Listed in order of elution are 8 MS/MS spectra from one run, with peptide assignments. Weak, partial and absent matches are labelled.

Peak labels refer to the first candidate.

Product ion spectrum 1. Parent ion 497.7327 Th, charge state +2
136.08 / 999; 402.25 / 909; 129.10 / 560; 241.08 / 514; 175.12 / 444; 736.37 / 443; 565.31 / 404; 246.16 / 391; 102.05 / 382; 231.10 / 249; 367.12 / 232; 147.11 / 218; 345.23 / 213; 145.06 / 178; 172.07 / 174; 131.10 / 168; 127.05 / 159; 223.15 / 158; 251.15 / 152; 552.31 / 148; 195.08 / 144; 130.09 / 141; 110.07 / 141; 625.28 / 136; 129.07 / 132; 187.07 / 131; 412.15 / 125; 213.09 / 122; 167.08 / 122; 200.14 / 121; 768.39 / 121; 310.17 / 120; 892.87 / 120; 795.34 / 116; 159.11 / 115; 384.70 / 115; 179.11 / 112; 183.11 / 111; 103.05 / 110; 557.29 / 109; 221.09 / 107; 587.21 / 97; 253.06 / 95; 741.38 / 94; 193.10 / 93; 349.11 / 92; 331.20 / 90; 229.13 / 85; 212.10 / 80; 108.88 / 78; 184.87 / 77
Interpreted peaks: 136.08 is Y immonium, 402.25 is y4+, 241.08 is b2-H2O+, 175.12 is y1+, 736.37 is y7+, 565.31 is y5+, 246.16 is y2+, 102.05 is a1+, 231.10 is a2+, 345.23 is y3+, 172.07 is int. GN, 187.07 is int. EG, 412.15 is b4-H2O+, 221.09 is int. YG, 193.10 is int. YG-CO, 229.13 is y2-NH3+
Peptide call: EEGNYGVAR
Chance of being right: 0.99

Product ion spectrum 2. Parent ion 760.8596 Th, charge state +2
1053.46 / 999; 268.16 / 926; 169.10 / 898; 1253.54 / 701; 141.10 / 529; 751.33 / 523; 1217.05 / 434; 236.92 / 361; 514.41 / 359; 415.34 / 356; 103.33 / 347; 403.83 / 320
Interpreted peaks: 1053.46 is y11+, 268.16 is b3+, 169.10 is b2+, 1253.54 is y13+, 141.10 is a2+
Peptide call: APVAESTASDVGDSSK
Chance of being right: 0.60

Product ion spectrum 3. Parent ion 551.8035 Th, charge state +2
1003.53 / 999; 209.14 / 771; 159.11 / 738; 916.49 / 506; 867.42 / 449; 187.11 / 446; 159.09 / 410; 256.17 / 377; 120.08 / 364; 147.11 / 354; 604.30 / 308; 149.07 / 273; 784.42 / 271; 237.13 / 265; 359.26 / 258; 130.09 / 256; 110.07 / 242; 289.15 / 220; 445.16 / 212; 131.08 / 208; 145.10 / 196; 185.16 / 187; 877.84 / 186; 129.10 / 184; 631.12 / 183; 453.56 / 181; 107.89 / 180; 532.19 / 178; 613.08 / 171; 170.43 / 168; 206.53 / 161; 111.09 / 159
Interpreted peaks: 1003.53 is y9+, 159.11 is a2+, 916.49 is y8+, 187.11 is b2+, 147.11 is y1+, 359.26 is y3+, 130.09 is y1-NH3+, 445.16 is int. DDDV, 129.10 is y1-H2O+, 532.19 is b5+
Peptide call: VSDDDVILVK
Chance of being right: 0.99

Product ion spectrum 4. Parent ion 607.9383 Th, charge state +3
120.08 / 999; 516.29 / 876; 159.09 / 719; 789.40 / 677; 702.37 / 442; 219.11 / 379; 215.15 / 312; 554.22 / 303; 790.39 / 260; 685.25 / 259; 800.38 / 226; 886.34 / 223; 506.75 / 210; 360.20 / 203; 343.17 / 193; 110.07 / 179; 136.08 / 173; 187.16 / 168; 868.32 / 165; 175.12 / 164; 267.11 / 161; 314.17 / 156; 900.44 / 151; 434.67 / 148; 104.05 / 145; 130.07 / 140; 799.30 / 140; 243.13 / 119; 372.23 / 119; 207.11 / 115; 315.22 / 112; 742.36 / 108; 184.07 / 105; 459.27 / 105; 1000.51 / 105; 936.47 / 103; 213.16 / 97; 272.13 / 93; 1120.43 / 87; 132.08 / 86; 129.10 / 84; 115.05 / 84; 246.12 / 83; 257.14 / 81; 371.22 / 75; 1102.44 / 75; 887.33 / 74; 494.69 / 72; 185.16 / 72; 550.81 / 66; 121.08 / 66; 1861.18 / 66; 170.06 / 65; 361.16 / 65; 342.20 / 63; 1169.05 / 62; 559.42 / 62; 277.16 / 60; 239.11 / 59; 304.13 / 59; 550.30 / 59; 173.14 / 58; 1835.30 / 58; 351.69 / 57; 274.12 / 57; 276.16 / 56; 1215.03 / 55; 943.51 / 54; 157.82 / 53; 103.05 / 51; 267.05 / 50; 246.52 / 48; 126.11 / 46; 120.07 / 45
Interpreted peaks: 120.08 is F immonium, 516.29 is y5+, 159.09 is W immonium, 789.40 is y7+, 702.37 is y6+, 554.22 is b5+, 685.25 is b6+, 886.34 is b8+, 360.20 is y3+, 343.17 is y3-NH3+, 110.07 is H immonium, 868.32 is b8-H2O+, 175.12 is y1+, 267.11 is b2+, 434.67 is b8-H2O++, 104.05 is M immonium, 799.30 is b7+, 459.27 is y4+, 936.47 is y8+, 272.13 is y2-NH3+, 1120.43 is b10+, 246.12 is int. SW-CO, 239.11 is a2+, 351.69 is y6++, 274.12 is int. SW
Peptide call: HETADMNSFSWGVANR
Chance of being right: 0.99

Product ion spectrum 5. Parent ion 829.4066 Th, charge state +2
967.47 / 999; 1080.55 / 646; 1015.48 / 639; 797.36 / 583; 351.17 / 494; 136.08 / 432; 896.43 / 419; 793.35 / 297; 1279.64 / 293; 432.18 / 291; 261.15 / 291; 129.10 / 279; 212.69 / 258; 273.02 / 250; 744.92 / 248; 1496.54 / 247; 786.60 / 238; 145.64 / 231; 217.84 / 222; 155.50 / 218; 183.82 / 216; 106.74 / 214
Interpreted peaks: 967.47 is y9+, 1080.55 is y10+, 797.36 is y7+, 136.08 is Y immonium, 896.43 is y8+, 1279.64 is y12+, 432.18 is b5-H2O+, 129.10 is y1-H2O+
Peptide call: GTGYAQIAVGTDDVYK
Chance of being right: 0.90

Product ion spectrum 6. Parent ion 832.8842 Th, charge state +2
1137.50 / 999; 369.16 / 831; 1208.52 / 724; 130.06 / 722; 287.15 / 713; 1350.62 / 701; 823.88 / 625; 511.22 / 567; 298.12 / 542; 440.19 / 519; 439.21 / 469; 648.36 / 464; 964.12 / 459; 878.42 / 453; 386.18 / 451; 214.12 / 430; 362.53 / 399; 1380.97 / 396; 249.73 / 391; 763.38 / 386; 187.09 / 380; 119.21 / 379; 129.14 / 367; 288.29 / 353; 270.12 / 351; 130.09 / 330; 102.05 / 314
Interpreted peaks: 1137.50 is y10+, 369.16 is b3-NH3+, 1208.52 is y11+, 287.15 is a2+, 1350.62 is y13+, 823.88 is precursor-H2O++, 511.22 is b5-NH3+, 298.12 is b2-NH3+, 440.19 is b4-NH3+, 439.21 is b4-H2O+, 648.36 is y6+, 878.42 is y8+, 386.18 is b3+, 214.12 is int. AAA, 763.38 is y7+, 130.09 is y1-NH3+
Peptide call: QWAAAMQDDVTDSVK
Chance of being right: 0.90

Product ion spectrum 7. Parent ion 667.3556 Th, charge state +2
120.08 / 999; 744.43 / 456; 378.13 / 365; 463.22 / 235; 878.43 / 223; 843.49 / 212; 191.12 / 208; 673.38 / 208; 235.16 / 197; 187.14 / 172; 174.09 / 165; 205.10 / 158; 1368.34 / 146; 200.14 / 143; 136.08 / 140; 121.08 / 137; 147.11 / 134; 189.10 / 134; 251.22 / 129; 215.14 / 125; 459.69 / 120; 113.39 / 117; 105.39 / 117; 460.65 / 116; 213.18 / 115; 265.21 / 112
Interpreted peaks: 120.08 is F immonium, 744.43 is y7+, 378.13 is b3+, 843.49 is y8+, 673.38 is y6+, 147.11 is y1+
Peptide call: FDDLVAGLEVQK
Chance of being right: 0.90

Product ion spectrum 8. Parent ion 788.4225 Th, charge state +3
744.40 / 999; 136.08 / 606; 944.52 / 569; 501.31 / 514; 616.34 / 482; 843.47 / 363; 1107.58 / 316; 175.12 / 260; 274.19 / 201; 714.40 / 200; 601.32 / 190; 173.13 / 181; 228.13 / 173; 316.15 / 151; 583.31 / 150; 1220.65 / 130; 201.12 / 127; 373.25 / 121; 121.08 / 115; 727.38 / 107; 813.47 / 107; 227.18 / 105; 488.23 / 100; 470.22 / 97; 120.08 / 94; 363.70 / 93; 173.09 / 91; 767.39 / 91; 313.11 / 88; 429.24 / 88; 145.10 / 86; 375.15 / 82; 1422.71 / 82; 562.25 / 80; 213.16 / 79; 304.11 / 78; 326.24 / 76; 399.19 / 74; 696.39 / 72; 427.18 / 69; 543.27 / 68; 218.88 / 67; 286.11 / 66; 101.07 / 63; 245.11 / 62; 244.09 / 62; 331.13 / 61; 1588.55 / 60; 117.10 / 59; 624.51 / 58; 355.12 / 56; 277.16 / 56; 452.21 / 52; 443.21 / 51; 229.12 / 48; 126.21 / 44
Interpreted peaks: 744.40 is y7+, 136.08 is Y immonium, 944.52 is y9+, 501.31 is y5+, 616.34 is y6+, 843.47 is y8+, 1107.58 is y10+, 175.12 is y1+, 274.19 is y2+, 714.40 is b7+, 601.32 is b6+, 173.13 is int. TV-CO, 228.13 is int. VQ, 316.15 is int. SDL, 583.31 is b6-H2O+, 1220.65 is y11+, 201.12 is int. TV, 373.25 is y3+, 727.38 is y7-NH3+, 813.47 is b8+, 227.18 is int. LL, 488.23 is b5+, 470.22 is b5-H2O+, 363.70 is y7-H2O++, 173.09 is b2+, 767.39 is y14-NH3++, 313.11 is int. QSD-H2O, 429.24 is int. SDLL, 145.10 is a2+, 375.15 is b4+, 1422.71 is y13+, 213.16 is int. LV, 304.11 is int. TSD, 696.39 is b7-H2O+, 286.11 is int. TSD-H2O, 101.07 is Q immonium, 244.09 is int. QD, 331.13 is int. QSD, 229.12 is int. DL
Peptide call: ATSDLLLVQSDLYTVQDGAVVR
Chance of being right: 0.99

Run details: Sample: Physcomitrium patens. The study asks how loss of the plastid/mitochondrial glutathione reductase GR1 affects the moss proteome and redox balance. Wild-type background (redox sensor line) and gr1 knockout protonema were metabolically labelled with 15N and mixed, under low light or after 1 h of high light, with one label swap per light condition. The proteins had been digested by trypsin. Instrument and fragmentation method: Q Exactive, HCD.